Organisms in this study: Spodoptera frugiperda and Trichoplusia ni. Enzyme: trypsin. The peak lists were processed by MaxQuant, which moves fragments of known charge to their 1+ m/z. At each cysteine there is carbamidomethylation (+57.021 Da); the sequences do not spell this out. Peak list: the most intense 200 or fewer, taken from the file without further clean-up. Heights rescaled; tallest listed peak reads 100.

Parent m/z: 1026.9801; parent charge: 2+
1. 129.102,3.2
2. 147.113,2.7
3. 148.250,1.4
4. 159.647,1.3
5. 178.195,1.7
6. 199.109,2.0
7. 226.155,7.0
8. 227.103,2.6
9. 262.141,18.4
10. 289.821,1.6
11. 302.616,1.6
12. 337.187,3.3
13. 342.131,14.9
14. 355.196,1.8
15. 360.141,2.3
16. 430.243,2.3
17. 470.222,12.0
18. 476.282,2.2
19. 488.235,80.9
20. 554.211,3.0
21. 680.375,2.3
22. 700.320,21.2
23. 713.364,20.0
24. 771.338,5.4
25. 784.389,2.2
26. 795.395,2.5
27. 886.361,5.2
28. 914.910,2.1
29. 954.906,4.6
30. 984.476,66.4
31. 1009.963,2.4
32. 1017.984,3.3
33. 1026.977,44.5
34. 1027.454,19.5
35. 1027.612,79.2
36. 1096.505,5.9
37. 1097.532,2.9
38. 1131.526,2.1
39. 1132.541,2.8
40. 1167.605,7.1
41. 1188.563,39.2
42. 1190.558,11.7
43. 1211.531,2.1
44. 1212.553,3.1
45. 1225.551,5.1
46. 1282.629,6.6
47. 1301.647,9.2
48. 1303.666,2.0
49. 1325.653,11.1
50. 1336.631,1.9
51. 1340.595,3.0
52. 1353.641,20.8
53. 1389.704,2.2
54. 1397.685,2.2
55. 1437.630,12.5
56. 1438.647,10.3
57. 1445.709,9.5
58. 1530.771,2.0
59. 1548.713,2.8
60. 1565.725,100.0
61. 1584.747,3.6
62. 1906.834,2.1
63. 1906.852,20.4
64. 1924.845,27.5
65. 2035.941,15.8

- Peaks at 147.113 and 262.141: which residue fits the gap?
  gap=115.028; residue=aspartate (D); residue mass=115.027

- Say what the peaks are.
    147.113 y1
  262.141 y2
  488.235 y4
  700.320 y6
  1167.605 y10
  1282.629 y11
  1924.845 y16
  226.155 b2
  355.196 b3
  470.222 b4
  771.338 b6
  886.361 b7
  1353.641 b11
  1565.725 b13
  1906.852 b16
  129.102 y1-18
  795.395 y7-18
  337.187 b3-18
  1336.631 b11-17
  1548.713 b13-17
  1325.653 a11
  1017.984 prec-18^2+
  1026.977 prec^2+
  199.109 int PT
  227.103 int PE
  342.131 int PED
  554.211 int PDPED

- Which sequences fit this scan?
  KPEDWDDRPTIPDPEDK
Certainty: firm

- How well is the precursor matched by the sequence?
  That is an error of +1.0 ppm, since the calculated m/z is 1026.9791.

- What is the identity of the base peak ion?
  The ion b13 accounts for m/z 1565.725: the first 13 residues (KPEDWDDRPTIPD), charge 1+.

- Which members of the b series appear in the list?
  b2, b3, b4, b6, b7, b11, b13 and b16.